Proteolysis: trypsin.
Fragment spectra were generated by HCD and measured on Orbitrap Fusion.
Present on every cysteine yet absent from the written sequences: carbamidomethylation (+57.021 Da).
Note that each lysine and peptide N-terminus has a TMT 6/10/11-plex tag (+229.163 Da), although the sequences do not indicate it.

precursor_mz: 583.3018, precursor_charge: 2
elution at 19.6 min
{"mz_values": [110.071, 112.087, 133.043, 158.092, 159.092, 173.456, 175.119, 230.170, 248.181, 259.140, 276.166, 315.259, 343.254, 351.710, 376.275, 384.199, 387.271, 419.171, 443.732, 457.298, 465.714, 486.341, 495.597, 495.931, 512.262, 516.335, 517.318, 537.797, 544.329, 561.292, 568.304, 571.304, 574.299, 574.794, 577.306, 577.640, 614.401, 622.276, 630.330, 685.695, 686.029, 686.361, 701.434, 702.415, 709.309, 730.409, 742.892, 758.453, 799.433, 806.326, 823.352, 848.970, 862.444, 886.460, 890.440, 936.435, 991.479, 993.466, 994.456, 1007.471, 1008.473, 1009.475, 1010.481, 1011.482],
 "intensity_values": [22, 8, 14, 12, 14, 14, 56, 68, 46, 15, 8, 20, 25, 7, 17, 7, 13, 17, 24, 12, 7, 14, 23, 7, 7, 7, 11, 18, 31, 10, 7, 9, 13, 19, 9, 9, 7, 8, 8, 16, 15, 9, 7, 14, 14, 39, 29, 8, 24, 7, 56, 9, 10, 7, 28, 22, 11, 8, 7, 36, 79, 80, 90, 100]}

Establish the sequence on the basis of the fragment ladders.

The precursor ion at m/z 583.3018 carries charge 2+, so its neutral mass is 1164.589 Da.

y series from the C-terminal end, starting value H2O + H+ (19.018):
y1 175.119: +156.101 = R
y2 276.166: +101.047 = T
y4 622.276: +346.110 = perhaps C(+57.02) + W (order unknown)
y5 709.309: +87.033 = S
y6 823.352: +114.043 = N
From the last y ion to the whole peptide (MH+): 342.24 = L/I with the terminal +229.16

b ions read from the N-terminal end; the starting point is a proton (1.007):
b1 343.254: +342.247 = L/I with the terminal +229.16
b2 457.298: +114.044 = N
b3 544.329: +87.031 = S
b4 730.409: +186.080 = W
b5 890.440: +160.031 = C(+57.02)
b6 991.479: +101.039 = T
Subtract the last b ion from the whole peptide (MH+, less water): 156.11 = R

INSWCTR, calculated mass 1164.591 Da, is the peptide that was matched. The ladders do not distinguish L from I.

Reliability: 0.99
Interpreted peaks: {"112.087": "imm. R-NH3", "133.043": "imm. C(cam)", "158.092": "y(1)-NH3+", "159.092": "imm. W", "175.119": "y(1)+", "230.170": "intact tag", "259.140": "y(2)-NH3+", "276.166": "y(2)+", "315.259": "a(1)+", "343.254": "b(1)+", "419.171": "y(3)-NH3+", "457.298": "b(2)+", "516.335": "a(3)+", "544.329": "b(3)+", "574.299": "precursor-H2O++", "574.794": "precursor-NH3++", "622.276": "y(4)+", "702.415": "a(4)+", "709.309": "y(5)+", "730.409": "b(4)+", "806.326": "y(6)-NH3+", "823.352": "y(6)+", "862.444": "a(5)+", "890.440": "b(5)+", "991.479": "b(6)+"}